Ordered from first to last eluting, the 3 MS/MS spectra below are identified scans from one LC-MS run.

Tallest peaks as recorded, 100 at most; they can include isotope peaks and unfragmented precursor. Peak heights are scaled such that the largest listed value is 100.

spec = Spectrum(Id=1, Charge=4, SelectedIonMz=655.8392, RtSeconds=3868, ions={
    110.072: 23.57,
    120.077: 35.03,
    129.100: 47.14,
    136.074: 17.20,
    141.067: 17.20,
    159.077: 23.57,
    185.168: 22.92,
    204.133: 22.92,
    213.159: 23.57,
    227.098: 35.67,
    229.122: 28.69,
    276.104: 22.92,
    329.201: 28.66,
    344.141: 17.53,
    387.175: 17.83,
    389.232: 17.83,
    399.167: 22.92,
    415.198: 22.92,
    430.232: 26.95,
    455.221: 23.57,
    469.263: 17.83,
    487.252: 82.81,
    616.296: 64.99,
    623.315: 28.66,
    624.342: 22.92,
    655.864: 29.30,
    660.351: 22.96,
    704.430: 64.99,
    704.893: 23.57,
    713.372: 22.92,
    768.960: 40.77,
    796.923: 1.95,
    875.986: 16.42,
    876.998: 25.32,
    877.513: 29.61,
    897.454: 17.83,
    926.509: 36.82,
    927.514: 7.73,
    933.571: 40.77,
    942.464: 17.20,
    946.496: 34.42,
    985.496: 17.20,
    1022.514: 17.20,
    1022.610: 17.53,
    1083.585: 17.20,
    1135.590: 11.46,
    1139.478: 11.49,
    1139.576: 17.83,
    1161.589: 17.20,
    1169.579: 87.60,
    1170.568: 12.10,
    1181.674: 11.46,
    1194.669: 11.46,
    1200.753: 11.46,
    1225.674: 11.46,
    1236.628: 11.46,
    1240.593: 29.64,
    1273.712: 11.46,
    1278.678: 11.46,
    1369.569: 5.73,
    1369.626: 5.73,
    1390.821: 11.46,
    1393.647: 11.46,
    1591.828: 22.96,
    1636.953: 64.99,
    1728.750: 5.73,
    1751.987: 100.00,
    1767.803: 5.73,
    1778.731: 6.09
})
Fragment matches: y11 = 1169.579, y5 = 487.252, y6 = 616.296, b18++ = 946.496, y12 = 1240.593, y4 = 430.232, a2 = 159.077, y19+++ = 660.351, y2 = 204.133, b6-H2O = 624.342, b7 = 713.372, y17-NH3++ = 897.454, b11 = 1139.576, b22-H2O++ = 1135.590
Peptide call: ADVDIKAPDVDIKAPEVDIEGPEGK
Estimated confidence: 90%
Mods: none | Calculated mass: 2619.3279 Da | Cleavages seen: 10 of 24 | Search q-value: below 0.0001

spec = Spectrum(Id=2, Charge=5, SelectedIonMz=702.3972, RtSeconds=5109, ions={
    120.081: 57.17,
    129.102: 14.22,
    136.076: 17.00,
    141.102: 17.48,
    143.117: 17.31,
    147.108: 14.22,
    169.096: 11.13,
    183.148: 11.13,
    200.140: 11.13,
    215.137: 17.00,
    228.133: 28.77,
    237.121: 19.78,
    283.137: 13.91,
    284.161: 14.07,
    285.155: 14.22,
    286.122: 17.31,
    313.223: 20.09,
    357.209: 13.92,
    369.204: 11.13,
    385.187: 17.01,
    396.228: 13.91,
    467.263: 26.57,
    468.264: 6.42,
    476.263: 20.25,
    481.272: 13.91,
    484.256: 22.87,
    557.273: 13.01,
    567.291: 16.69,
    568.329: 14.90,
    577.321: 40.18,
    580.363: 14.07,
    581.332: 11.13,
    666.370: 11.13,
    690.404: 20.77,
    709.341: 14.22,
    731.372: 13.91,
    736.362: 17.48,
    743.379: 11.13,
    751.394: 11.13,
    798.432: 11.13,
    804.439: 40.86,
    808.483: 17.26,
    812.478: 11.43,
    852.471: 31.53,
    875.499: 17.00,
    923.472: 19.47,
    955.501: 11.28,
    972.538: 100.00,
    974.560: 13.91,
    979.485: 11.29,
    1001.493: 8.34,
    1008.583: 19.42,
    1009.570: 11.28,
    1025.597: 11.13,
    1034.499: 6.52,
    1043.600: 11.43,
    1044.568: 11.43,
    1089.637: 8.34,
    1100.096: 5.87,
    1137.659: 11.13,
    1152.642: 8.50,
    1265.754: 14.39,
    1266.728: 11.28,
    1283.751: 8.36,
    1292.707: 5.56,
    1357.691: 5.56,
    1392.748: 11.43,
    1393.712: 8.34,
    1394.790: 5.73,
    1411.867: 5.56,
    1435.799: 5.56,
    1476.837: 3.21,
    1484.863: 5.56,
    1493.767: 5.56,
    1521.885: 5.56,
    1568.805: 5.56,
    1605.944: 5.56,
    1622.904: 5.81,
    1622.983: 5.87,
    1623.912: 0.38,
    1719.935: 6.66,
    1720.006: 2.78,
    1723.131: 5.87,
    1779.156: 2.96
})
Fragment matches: y9 = 972.538, imm F = 120.081, y7 = 804.439, y5 = 577.321, b3 = 228.133, internal-PGMVV = 484.256, y6 = 690.404, y4 = 476.263, y19++ = 1008.583, a2 = 143.117, internal-PGM = 286.122, y8 = 875.499, y1-H2O = 129.102, internal-GGIG = 285.155, y3-H2O = 357.209, internal-PANL = 396.228, b6-H2O = 481.272, y9-NH3 = 955.501, a3 = 200.140, b12-NH3 = 1089.637, b33-H2O++ = 1622.904, b17 = 1605.944
Peptide call: IGGIGTVPVGRVETGVLKPGMVVTFAPANLTTEVK
Estimated confidence: 90%
Mods: none | Calculated mass: 3506.9535 Da | Cleavages seen: 9 of 34 | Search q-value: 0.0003

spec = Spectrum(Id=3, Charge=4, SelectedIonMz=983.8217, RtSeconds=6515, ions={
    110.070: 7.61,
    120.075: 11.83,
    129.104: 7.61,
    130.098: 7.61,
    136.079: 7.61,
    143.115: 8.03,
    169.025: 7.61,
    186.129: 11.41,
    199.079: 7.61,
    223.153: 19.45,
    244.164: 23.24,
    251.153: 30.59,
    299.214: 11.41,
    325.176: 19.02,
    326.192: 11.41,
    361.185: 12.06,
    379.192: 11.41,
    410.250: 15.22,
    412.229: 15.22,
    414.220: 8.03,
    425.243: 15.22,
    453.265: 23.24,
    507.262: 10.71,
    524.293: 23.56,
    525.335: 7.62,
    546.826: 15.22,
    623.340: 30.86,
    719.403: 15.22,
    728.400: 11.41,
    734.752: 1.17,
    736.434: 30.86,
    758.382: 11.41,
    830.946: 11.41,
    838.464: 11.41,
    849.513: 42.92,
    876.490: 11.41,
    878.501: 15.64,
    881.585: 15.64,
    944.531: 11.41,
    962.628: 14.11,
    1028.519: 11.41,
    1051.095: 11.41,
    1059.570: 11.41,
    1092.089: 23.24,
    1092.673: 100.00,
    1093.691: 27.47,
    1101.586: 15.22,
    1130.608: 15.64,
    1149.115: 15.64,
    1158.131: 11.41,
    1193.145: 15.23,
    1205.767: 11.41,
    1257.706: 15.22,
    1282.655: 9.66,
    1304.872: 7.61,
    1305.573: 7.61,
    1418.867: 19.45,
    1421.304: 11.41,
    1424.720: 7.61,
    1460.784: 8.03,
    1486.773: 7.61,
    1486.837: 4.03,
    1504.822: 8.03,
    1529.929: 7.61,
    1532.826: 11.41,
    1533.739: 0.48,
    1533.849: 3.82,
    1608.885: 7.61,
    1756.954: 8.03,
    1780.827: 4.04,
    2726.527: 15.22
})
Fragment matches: y10 = 1092.673, b2 = 251.153, y2 = 244.164, a2 = 223.153, y14 = 1418.867, y8 = 881.585, b21-H2O++ = 1149.115, b7++ = 410.250, b20++ = 1101.586, b23++ = 1257.706, b13-H2O++ = 758.382, b16++ = 944.531, b19++ = 1051.095, b21++ = 1158.131, y11 = 1205.767, b28-NH3++ = 1460.784, b15-H2O = 1756.954, imm H = 110.070, y1-H2O = 129.104, y15-NH3 = 1529.929
Peptide call: HLELAVRNDEELNKLLGGVTIAQGGVLPNIQAVLLPK
Estimated confidence: 90%
Mods: none | Calculated mass: 3931.2259 Da | Cleavages seen: 11 of 36 | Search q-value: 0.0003 | Organism: Cyprinus carpio

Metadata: The origin of the sample is Cyprinus carpio. Sample details: material: skin mucus; treatment: Ichthyophthirius multifiliis exposure by cohabitation; time: 1 day post-exposure; group: exposed 1 day. The digestion used trypsin. Analysis was carried out on TripleTOF 5600.